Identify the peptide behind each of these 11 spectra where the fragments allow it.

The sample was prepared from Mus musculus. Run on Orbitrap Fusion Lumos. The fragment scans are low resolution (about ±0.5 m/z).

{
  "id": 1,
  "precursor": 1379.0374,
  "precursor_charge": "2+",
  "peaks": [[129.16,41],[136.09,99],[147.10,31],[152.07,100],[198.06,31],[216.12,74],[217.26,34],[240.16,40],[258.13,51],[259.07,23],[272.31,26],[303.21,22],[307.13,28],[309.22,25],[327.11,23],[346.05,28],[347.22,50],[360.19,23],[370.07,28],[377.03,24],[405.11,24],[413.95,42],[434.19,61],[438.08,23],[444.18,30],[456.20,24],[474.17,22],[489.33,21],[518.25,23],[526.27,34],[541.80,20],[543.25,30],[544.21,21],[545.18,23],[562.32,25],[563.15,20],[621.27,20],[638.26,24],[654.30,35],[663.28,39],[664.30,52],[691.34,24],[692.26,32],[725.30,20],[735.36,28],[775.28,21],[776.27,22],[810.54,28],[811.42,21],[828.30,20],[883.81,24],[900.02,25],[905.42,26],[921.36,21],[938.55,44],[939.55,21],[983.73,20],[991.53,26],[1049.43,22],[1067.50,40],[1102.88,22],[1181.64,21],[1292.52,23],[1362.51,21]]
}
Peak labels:
147.10: y1 +K
347.22: y3 +AE
434.19: y4 +S
562.32: y5 +Q
663.28: y6 +T
810.54: y7 +F
938.55: y8 +Q
1067.50: y9 +E
216.12: b2 +SQ
303.21: b3 +S
776.27: b7
905.42: b8 +E
129.16: y1-H2O
258.13: y2-H2O
545.18: y5-NH3
921.36: y8-NH3
198.06: b2-H2O
543.25: b5-H2O
939.55: y8+i
Shortlist: {"SQSEEQSEAS(+79.97)S(+79.97)EHLEQFTQSAEK as its M+1 isotope": "85%", "something unlisted": "15%"}

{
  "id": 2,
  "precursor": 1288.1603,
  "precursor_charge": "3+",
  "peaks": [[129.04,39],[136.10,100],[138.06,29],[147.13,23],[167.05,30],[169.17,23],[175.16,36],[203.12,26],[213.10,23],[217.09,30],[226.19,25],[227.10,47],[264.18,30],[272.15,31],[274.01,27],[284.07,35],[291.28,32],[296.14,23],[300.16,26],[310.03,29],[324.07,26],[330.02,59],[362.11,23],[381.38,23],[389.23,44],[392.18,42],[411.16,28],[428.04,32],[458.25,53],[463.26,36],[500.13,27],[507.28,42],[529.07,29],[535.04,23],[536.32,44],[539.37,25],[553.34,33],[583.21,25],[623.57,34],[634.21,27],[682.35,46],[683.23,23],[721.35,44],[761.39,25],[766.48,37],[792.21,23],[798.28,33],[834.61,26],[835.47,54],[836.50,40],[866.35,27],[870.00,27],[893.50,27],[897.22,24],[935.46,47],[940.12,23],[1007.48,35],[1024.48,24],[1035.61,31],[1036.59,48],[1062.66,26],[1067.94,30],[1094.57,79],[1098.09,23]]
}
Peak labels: none made
Shortlist: none found

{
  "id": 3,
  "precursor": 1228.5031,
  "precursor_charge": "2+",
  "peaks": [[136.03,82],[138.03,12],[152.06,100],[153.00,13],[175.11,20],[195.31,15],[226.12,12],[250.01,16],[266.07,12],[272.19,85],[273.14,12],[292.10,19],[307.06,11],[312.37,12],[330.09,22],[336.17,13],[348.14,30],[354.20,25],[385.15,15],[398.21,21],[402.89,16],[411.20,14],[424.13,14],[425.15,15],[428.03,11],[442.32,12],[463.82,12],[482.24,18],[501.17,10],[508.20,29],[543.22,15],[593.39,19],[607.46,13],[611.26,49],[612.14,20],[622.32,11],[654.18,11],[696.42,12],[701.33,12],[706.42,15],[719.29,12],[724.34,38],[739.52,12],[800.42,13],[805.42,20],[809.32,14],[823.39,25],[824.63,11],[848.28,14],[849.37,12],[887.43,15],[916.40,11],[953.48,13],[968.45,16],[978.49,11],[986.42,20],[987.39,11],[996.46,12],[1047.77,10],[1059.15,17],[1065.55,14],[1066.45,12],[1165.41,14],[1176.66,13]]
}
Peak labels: none made
Shortlist: not identified

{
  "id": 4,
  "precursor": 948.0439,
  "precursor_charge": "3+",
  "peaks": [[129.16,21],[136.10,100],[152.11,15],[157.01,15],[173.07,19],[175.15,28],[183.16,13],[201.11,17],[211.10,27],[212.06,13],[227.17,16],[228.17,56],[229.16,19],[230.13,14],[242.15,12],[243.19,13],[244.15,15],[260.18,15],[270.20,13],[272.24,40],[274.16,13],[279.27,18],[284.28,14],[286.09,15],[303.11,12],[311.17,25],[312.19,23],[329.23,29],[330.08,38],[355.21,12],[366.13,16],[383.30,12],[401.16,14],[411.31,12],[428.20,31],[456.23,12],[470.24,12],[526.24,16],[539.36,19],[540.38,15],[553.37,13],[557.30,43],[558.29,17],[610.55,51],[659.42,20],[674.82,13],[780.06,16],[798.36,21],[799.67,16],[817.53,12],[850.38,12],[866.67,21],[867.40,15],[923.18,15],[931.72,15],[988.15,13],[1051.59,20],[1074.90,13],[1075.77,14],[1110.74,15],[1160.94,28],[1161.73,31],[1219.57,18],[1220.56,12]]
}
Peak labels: none made
Shortlist: not identified

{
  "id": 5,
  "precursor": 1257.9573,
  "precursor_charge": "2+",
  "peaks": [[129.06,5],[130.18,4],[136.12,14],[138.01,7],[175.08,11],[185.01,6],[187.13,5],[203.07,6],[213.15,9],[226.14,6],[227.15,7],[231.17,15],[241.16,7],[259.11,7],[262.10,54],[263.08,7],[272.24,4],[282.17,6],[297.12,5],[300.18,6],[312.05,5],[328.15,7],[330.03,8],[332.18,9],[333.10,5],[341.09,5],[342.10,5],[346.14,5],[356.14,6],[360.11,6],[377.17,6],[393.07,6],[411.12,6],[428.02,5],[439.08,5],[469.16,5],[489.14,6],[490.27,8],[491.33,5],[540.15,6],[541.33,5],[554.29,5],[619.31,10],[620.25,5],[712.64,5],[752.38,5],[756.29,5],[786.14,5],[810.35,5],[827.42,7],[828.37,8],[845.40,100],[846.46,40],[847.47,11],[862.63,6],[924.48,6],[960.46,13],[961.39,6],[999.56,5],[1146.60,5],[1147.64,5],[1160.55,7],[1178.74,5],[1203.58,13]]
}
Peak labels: none made
Shortlist: no confident match

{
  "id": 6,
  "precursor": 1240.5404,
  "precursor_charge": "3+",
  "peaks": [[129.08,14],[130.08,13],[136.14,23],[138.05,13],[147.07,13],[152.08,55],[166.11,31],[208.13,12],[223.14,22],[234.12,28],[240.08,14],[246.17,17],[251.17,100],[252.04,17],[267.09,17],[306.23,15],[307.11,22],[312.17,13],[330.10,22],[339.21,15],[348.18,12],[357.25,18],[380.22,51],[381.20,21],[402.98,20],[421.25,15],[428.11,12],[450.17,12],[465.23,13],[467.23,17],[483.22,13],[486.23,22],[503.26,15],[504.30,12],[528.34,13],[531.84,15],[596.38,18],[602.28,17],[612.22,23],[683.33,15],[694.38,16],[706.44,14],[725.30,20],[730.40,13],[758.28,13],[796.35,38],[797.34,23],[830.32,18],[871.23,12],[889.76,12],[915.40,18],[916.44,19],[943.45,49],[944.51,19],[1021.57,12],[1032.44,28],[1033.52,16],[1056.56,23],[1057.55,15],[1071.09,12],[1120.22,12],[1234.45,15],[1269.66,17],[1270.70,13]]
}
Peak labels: none made
Shortlist: not identified

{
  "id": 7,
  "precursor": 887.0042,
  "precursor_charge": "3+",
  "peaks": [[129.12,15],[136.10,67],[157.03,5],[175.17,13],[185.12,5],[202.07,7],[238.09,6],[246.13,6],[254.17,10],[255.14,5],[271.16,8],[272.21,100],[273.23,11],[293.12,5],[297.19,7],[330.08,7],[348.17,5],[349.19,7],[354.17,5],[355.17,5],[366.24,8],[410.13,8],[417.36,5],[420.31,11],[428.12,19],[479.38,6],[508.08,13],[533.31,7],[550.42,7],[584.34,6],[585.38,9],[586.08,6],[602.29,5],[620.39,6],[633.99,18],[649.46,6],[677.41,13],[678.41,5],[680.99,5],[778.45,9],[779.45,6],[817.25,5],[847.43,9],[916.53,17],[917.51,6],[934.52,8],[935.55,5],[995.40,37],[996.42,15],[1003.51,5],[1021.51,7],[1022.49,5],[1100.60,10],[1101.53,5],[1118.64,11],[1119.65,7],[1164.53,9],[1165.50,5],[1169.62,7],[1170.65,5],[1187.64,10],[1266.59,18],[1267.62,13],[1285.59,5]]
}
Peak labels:
175.17: y1 +R
349.19: y3 +SS
420.31: y4 +A
533.31: y5 +I
620.39: y6 +S
677.41: y7 +G
778.45: y8 +T
202.07: b2 +SN
847.43: y9-H2O
934.52: y10-H3PO4
1021.51: y11-H3PO4
1118.64: y12-H3PO4
1285.59: y13-H3PO4
185.12: b2-NH3
271.16: b3-H2O
272.21: b3-NH3
678.41: y7+i
779.45: y8+i
935.55: y10-H3PO4+i
1022.49: y11-H3PO4+i
Shortlist: {"SNSTET(+79.97)LS(+79.97)PAKS(+79.97)PSS(+79.97)STGSIASSR": "35%", "SNST(+79.97)ETLS(+79.97)PAKS(+79.97)PSS(+79.97)STGSIASSR": "25%", "SNS(+79.97)TETLS(+79.97)PAKS(+79.97)PSSS(+79.97)TGSIASSR": "20%", "SNS(+79.97)TETLS(+79.97)PAKS(+79.97)PSS(+79.97)STGSIASSR": "10%", "something unlisted": "10%"}
Positional isomers that this scan does not fully resolve.

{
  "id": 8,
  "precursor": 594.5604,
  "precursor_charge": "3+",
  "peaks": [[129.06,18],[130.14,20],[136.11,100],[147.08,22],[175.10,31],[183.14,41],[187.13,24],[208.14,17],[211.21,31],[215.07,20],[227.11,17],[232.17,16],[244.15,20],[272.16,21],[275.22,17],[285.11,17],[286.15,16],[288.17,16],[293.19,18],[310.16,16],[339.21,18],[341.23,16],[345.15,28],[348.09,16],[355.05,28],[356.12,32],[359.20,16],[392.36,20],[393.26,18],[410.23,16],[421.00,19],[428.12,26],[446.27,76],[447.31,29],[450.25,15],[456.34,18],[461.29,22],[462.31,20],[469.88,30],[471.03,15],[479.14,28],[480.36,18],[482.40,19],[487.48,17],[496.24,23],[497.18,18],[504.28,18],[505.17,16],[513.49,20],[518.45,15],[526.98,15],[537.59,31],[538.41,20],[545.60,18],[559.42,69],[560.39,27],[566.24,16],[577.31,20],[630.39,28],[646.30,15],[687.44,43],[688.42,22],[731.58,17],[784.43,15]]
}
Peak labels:
175.10: y1 +R
232.17: y2 +G
345.15: y3 +L
446.27: y4 +T
559.42: y5 +L
630.39: y6 +A
687.44: y7 +G
784.43: y8 +P
215.07: y2-NH3
566.24: b6-H3PO4
447.31: y4+i
560.39: y5+i
688.42: y7+i
Shortlist: {"GS(+79.97)HSQSS(+79.97)S(+79.97)PGALTLGR": "25%", "GSHS(+79.97)QSS(+79.97)S(+79.97)PGALTLGR": "20%", "GSHSQS(+79.97)S(+79.97)S(+79.97)PGALTLGR": "15%", "GSHS(+79.97)QS(+79.97)SS(+79.97)PGALTLGR": "10%", "something unlisted": "30%"}
Positional isomers that this scan does not fully resolve.

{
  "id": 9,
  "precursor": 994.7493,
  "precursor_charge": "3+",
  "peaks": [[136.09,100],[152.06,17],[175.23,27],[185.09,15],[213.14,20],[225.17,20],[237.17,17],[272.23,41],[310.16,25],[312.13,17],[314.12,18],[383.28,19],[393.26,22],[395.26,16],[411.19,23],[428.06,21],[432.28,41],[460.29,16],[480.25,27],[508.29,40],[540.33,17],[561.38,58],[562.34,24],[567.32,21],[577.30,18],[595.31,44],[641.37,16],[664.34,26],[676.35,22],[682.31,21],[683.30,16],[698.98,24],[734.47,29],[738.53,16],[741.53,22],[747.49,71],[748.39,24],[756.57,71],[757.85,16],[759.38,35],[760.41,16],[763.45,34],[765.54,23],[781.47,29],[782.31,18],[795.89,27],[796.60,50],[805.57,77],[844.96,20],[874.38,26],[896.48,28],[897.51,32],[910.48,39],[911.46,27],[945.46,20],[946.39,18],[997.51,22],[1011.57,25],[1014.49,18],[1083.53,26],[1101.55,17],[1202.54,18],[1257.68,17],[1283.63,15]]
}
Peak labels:
175.23: y1 +R
432.28: y4 +GSL
561.38: y5 +E
676.35: y6 +D
1101.55: y19²⁺
272.23: b3 +SAL
508.29: b5 +VH
595.31: b6 +S
682.31: b7 +S
781.47: b8 +V
910.48: b9 +E
1011.57: b10 +T
945.46: y9-H3PO4
765.54: y15-H3PO4²⁺
577.30: b6-H2O
664.34: b7-H2O
763.45: b8-H2O
1202.54: b22-H2O²⁺
805.57: y7 or y15-H2O²⁺
874.38: y8-H3PO4 or b16-H2O²⁺
1257.68: b12-H3PO4 or y23-H3PO4²⁺
136.09: imm. Y
562.34: y5+i
782.31: b8+i
911.46: b9+i
Shortlist: {"SALVHSSVETYT(+79.97)PPDTSSAS(+79.97)EDEGSLR": "50%", "SALVHSSVETYT(+79.97)PPDTSS(+79.97)ASEDEGSLR": "10%", "SALVHSSVETYT(+79.97)PPDTS(+79.97)SASEDEGSLR": "10%", "SALVHSSVETYTPPDTSS(+79.97)AS(+79.97)EDEGSLR": "5%", "something unlisted": "25%"}
Positional isomers that this scan does not fully resolve.

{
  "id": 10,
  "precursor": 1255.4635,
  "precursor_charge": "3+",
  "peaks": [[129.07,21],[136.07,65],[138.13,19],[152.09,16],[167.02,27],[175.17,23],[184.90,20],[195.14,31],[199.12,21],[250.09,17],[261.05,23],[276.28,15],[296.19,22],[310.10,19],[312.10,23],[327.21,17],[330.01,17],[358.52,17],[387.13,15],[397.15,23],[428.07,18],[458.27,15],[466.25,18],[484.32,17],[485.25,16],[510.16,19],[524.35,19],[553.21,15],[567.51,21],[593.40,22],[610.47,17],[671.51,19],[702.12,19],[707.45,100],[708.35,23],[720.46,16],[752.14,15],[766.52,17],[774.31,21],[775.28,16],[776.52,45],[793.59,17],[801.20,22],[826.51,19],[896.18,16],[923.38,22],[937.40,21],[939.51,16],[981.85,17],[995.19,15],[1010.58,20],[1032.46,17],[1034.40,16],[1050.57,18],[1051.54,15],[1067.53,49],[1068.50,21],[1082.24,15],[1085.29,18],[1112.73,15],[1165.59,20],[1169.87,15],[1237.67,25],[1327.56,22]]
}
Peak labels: none made
Shortlist: no confident match

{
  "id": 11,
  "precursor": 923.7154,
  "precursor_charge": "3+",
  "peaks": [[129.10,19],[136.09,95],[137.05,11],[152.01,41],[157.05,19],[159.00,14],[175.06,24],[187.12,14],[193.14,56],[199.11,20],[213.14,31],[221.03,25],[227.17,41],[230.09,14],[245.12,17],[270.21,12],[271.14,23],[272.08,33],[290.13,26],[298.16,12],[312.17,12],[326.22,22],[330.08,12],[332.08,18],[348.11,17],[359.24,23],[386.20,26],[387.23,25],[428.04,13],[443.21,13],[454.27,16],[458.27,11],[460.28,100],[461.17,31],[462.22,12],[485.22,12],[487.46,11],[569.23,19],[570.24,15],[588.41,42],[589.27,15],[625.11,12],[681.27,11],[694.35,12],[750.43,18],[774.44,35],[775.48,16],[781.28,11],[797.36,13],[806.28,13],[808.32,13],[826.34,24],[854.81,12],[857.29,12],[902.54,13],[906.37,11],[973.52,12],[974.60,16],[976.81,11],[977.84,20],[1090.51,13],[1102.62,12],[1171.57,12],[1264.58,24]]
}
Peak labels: none made
Shortlist: no reliable match